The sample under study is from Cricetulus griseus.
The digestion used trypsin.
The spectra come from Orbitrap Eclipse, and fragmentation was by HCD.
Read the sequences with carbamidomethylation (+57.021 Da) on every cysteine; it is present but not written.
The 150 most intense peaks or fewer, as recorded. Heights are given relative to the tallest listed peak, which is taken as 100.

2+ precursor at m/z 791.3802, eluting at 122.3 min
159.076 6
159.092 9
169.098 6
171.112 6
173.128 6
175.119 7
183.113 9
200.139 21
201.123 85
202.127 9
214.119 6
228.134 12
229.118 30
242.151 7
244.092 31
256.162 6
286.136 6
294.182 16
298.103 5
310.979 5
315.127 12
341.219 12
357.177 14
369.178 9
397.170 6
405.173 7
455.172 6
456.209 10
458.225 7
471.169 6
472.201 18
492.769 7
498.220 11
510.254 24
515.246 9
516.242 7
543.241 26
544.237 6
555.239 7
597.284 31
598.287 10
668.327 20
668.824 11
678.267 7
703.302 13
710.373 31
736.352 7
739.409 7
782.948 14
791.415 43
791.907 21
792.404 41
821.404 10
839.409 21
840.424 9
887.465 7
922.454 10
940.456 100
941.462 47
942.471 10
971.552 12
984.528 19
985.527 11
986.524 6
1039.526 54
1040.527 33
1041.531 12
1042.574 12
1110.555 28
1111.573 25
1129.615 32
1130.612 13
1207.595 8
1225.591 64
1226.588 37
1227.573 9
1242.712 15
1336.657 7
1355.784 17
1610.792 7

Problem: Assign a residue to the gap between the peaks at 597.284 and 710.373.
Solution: The residue matching the gap of 113.089 is leucine or isoleucine (L/I), residue mass 113.084.

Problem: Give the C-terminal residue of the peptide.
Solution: K = lysine.

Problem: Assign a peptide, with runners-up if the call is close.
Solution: DLQDAVTELSSEFK [99%]

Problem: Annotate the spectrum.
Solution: internal-AV at 171.112, a_2 at 201.123, a_2 isotope at 202.127, b_2 at 229.118, internal-LQ at 242.151, internal-QD at 244.092, internal-DAV at 286.136, y_2 at 294.182, internal-QDA at 315.127, b_3 at 357.177, b_4-NH3 at 455.172, b_4 at 472.201, y_4 at 510.254, a_5 at 515.246, b_5 at 543.241, y_5 at 597.284, y_5 isotope at 598.287, y_12-H2O++ at 668.327, y_12-H2O++ isotope at 668.824, y_6 at 710.373, y_7-H2O at 821.404, y_7 at 839.409, y_8-H2O at 922.454, y_8 at 940.456, y_8 isotope at 941.462, y_8 2nd isotope at 942.471, y_9 at 1039.526, y_9 isotope at 1040.527, y_9 2nd isotope at 1041.531, y_10 at 1110.555, y_11-H2O at 1207.595, y_11 at 1225.591, y_11 isotope at 1226.588

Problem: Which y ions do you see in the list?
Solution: y2, y4, y5, y6, y7, y8, y9, y10 and y11.

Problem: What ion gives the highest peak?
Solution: Identity of m/z 940.456: y_8 - the last 8 residues (TELSSEFK), charge 1+.